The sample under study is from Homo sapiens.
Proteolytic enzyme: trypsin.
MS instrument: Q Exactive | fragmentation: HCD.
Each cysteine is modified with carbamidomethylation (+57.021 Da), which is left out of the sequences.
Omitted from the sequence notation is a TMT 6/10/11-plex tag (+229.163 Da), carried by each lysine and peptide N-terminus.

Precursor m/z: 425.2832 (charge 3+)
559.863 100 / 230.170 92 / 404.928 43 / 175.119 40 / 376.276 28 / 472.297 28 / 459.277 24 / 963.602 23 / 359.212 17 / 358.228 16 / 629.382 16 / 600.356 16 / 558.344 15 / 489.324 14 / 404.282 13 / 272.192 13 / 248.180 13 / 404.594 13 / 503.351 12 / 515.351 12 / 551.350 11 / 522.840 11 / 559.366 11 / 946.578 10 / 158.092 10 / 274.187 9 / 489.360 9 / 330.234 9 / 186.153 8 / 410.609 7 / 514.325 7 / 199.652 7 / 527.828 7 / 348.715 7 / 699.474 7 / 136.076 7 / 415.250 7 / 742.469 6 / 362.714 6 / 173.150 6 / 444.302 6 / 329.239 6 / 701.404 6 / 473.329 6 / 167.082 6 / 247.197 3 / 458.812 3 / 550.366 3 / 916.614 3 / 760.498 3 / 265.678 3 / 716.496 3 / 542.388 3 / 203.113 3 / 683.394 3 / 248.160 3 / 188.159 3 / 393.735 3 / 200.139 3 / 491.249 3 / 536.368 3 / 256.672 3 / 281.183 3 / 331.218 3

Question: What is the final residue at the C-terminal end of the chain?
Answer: Arginine, i.e. R.

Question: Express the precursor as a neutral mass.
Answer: Applying (m/z − 1.00728) × 3 yields 1272.828 Da.

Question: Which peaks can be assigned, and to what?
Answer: 230.17 [cleaved tag], 175.12 [y1], 459.28 [b2], 358.23 [b1], 629.38 [b4], 558.34 [b3], 515.35 [y2-17], 158.09 [y1-17], 330.23 [a1], 699.47 [y4-17], 742.47 [b5], 458.81 [y6^2], 550.37 [b6^2], 916.61 [y6], 716.50 [y4], 542.39 [internal ALK]

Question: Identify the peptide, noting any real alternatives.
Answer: QTVALKR
How sure: firm

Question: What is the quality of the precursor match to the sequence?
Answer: theoretical_mz=425.2834; error=-0.5 ppm.